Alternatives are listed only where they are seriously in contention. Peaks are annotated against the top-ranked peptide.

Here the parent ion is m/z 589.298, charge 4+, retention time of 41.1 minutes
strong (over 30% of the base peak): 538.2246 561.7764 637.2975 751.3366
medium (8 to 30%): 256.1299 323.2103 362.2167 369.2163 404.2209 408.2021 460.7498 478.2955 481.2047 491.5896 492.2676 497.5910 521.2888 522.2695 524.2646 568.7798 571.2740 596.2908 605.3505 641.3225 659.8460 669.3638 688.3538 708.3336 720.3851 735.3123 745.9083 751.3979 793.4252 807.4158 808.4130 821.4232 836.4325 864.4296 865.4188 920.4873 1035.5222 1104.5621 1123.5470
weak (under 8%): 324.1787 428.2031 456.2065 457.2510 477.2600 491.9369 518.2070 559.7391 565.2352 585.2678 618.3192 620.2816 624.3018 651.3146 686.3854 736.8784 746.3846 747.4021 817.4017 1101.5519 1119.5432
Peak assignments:
ion	m/z
int(PGT)	256.1299
int(LPGT)	369.2163
b4	408.2021
y8++	460.7498
int(HLDD)	481.2047
y4	492.2676
y14+++	497.5910
b5	521.2888
y10++	561.7764
int(PGTLSD)	571.2740
y5	605.3505
y11++	618.3192
y12-H2O++	659.8460
y13-H2O++	688.3538
y6	720.3851
y14-H2O++	736.8784
b7	751.3366
y15-H2O++	793.4252
y7	807.4158
b8	864.4296
y8	920.4873
y9	1035.5222
b11-H2O	1101.5519
y10-H2O	1104.5621
b11	1119.5432
Plausible peptides:
* (carb)-AVGHLDDLPGTLSDLSDLHAHK - 0.80
Precursor neutral mass: 2353.163 Da

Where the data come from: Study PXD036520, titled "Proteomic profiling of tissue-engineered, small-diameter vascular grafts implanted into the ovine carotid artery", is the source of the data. Species sampled: Ovis aries. Proteomic profiling of biodegradable small-diameter tissue-engineered vascular grafts explanted from the sheep carotid artery after long-term implantation, to find molecular signatures of graft remodelling or failure. Grafts are compared with intact contralateral carotid arteries from the same animals. Cleaved with trypsin. MS used: timsTOF Pro.